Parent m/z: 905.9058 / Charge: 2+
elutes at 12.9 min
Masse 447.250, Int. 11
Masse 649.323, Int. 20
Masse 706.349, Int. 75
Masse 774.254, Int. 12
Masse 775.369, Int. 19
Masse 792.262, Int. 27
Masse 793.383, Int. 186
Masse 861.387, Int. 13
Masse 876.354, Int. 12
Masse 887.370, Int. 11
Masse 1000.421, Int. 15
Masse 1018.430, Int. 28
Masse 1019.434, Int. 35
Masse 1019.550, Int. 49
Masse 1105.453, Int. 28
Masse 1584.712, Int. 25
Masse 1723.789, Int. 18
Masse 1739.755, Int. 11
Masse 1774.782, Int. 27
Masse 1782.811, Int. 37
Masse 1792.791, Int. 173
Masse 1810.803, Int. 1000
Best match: SC(cam)PNC(cam)RRSSMK(fo)PGFV
ID confidence: 0.25
Lower-ranked matches: -
Measured neutral mass: 1809.797 Da
Interpreted peaks:
mz,ion
1810.803,p
793.383,y7
706.349,y6
1019.434,b8 M+1
1105.453,b9
1018.430,b8
775.369,y7-H2O
1723.789,y14
1000.421,b8-H2O

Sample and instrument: Species: Homo sapiens. Peptides were produced with trypsin as the protease. MS/MS on timsTOF Pro, fragmentation by CID.